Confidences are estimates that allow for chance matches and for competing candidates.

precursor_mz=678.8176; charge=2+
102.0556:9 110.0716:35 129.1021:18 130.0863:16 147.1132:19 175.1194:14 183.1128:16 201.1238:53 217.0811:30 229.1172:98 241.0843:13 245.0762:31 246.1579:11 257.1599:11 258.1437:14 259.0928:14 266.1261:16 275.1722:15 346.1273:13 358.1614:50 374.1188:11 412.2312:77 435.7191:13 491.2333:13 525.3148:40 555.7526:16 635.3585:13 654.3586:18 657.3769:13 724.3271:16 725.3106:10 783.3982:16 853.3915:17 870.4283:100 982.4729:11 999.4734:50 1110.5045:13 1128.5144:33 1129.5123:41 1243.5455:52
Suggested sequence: LDEESEELHQK
How sure: 99%
Competing matches: none found
Elemental formula: C56H89N15O24; Error: +0.1 ppm; Matched intensity: 89%; Observed mass: 1355.621 Da
Fragment annotation: 870.43 y7, 229.12 b2, 412.23 y3, 201.12 a2, 1243.55 y10, 999.47 y8, 358.16 b3, 1129.51 y9 13C, 525.31 y4, 110.07 immonium H, 1128.51 y9, 245.08 int(DE), 217.08 int(ES), 147.11 y1, 654.36 y5, 129.10 y1-H2O, 555.75 y9-H2O^2+, 130.09 y1-NH3, 783.40 y6, 266.13 int(HQ), 275.17 y2, 258.14 y2-NH3, 259.09 int(EE), 241.08 int(EE-H2O), 491.23 y8-H2O^2+, 346.13 int(EES), 1110.50 y9-H2O, 435.72 y7^2+, 257.16 y2-H2O, 374.12 int(DEE), 102.06 immonium E

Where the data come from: Cleavage enzyme: trypsin. The experiment used Q Exactive as its mass spectrometer.